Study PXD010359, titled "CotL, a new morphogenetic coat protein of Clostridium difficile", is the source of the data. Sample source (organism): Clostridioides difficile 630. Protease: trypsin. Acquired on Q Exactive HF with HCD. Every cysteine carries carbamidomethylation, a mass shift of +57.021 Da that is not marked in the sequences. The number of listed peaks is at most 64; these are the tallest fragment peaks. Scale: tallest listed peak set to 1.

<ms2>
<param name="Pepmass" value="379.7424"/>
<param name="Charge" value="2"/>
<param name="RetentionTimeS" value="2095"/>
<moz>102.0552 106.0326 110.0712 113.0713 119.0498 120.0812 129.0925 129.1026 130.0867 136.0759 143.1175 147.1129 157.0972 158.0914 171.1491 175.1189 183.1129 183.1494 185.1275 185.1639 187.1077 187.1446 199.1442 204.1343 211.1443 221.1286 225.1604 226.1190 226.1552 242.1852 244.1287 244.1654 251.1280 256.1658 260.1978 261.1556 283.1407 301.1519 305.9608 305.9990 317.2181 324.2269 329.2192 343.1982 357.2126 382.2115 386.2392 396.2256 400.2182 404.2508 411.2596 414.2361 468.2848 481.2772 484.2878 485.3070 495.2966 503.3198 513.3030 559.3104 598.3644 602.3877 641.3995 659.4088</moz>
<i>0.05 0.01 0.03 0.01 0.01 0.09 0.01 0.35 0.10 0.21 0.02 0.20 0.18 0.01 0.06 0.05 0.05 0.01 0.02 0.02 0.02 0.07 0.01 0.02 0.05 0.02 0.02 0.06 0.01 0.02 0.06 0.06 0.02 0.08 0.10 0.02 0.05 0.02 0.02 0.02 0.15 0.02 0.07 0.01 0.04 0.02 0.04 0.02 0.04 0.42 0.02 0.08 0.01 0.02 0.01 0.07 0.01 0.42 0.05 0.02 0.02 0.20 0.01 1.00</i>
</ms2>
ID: VGVVSGLK
Estimated probability: 0.99
Could also be: none found
Elemental formula: C34H63N9O10
Theoretical neutral mass: 757.4698 Da
Mass error: +0.6 ppm
Matched intensity: 72%
Bonds covered: 7 of 7
Source protein: Iron hydrogenase (hydA, Q180F8)
Ions assigned: 147.11 y1+, 260.20 y2+, 317.22 y3+, 404.25 y4+, 503.32 y5+, 602.39 y6+, 659.41 y7+, 157.10 b2+, 256.17 b3+, 130.09 y1-NH3+, 242.19 y2-H2O+, 386.24 y4-H2O+, 485.31 y5-H2O+, 641.40 y7-H2O+, 481.28 b6-H2O+, 129.10 a2+, 171.15 VV-CO internal, 187.11 VS internal, 199.14 VV internal, 226.12 VSG-H2O internal, 244.13 VSG internal, 343.20 GVVS internal, 357.21 VSGL internal